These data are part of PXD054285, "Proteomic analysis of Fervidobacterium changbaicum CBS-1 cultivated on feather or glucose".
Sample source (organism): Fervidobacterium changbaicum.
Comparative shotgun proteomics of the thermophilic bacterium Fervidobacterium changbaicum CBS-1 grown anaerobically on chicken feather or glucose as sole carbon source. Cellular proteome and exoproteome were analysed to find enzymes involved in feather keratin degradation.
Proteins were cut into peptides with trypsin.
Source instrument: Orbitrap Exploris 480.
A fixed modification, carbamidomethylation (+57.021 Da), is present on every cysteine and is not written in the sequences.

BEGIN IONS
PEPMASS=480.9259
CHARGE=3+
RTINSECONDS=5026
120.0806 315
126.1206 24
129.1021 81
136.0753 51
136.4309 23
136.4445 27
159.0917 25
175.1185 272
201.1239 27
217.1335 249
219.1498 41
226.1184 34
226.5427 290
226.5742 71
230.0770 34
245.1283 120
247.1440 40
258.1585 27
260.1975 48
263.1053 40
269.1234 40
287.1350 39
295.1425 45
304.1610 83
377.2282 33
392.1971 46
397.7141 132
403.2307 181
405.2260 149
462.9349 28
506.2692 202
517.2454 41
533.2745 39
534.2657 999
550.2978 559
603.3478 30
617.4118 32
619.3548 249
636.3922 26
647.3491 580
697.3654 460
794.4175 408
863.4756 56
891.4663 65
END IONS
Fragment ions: 120.08 is immonium F | 175.12 is y1 | 217.13 is int(PF-28) | 219.15 is int(FV-28) | 245.13 is int(PF) | 247.14 is int(FV) | 258.16 is b2 | 287.14 is y2-17 | 295.14 is int(FF) | 304.16 is y2 | 377.23 is a3 | 392.20 is int(PFF) | 397.71 is y6^2 | 403.23 is y3 | 405.23 is b3 | 506.27 is a4 | 533.27 is y4-17 | 534.27 is b4 | 550.30 is y4 | 619.35 is a5 | 647.35 is b5 | 697.37 is y5 | 794.42 is y6 | 863.48 is a7 | 891.47 is b7
Interpretation: RTFELPFFVER
How sure: 0.99
Runners-up: none found
Formula: C69H101N17O17
Precursor error: -0.2 ppm
Measured neutral mass: 1439.756 Da
Order taken from the database: R1-T2